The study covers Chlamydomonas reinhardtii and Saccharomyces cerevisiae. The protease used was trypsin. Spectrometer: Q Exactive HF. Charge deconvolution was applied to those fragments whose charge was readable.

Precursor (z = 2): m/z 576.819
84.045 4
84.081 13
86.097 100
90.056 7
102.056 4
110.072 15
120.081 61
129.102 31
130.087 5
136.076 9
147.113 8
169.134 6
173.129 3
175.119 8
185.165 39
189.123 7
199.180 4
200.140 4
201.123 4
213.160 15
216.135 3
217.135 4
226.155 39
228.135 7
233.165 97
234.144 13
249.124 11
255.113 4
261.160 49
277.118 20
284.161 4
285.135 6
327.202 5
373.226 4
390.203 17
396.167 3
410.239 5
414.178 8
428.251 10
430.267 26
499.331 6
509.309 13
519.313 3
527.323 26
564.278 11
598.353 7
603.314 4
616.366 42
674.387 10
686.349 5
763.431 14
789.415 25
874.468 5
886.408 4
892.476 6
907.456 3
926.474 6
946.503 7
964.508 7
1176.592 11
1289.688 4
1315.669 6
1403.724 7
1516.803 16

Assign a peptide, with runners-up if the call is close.
  IFEFPKTTVA [firm, 99%]

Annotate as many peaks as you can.
y(1) = 90.06 | y(2) = 189.12 | y(5) = 519.31 | y(6) = 616.37 | y(7) = 763.43 | y(8) = 892.48 | b(2) = 261.16 | b(3) = 390.20 | b(8) = 964.51 | y(6)-H2O = 598.35 | y(8)-H2O = 874.47 | b(8)-H2O = 946.50 | a(2) = 233.17 | internal-TV-CO = 173.13 | internal-TV = 201.12 | internal-PK = 226.16 | internal-FE-CO = 249.12 | internal-FE = 277.12 | internal-PKT = 327.20 | internal-FPK = 373.23 | internal-PKTT = 428.25 | internal-KTTV = 430.27 | Imm-E-H2O = 84.05 | Imm-K-NH3 = 84.08 | Imm-L/I = 86.10 | Imm-E = 102.06 | Imm-F = 120.08

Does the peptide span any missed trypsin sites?
1 missed, following K6.

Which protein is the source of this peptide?
Large ribosomal subunit protein eL18B (RPL18B, P0CX50, Saccharomyces cerevisiae), residues 93 to 102.

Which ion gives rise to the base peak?
Ion: Imm-L/I. m/z: 86.097. Corresponds to the immonium ion of leucine or isoleucine.